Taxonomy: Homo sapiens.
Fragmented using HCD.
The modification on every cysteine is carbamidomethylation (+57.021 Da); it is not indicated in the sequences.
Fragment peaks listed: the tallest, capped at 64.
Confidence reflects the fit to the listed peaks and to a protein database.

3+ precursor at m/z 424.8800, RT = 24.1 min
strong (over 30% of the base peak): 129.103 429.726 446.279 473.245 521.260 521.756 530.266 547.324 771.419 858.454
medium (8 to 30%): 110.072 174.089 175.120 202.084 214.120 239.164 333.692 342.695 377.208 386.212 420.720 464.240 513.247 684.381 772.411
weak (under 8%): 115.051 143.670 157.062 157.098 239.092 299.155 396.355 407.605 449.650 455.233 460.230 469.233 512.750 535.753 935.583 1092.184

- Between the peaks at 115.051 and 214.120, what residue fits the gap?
  The gap equals 99.069 and corresponds to valine (V), which has a residue mass of 99.068.

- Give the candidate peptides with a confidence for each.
  GGVNSSSHTGTLR
Estimated probability: 90%

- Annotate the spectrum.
  - 110.072: Imm-H
- 115.051: b2
- 129.103: GV-CO internal
- 157.098: GV internal
- 174.089: NS-CO internal
- 175.120: y1
- 202.084: NS internal
- 214.120: b3
- 333.692: y6-H2O++
- 342.695: y6++
- 377.208: y7-H2O++
- 386.212: y7++
- 420.720: y8-H2O++
- 429.726: y8++
- 446.279: y4
- 464.240: y9-H2O++
- 473.245: y9++
- 521.260: y10-H2O++
- 521.756: y10-NH3++
- 530.266: y10++
- 547.324: y5
- 684.381: y6
- 771.419: y7
- 858.454: y8

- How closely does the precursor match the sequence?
  The deviation from the calculated m/z of 424.8812 is -2.9 ppm.

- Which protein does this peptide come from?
  Tyrosine-protein kinase Fyn (FYN, P06241), residues 65 to 77.

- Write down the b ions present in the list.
  b2 and b3.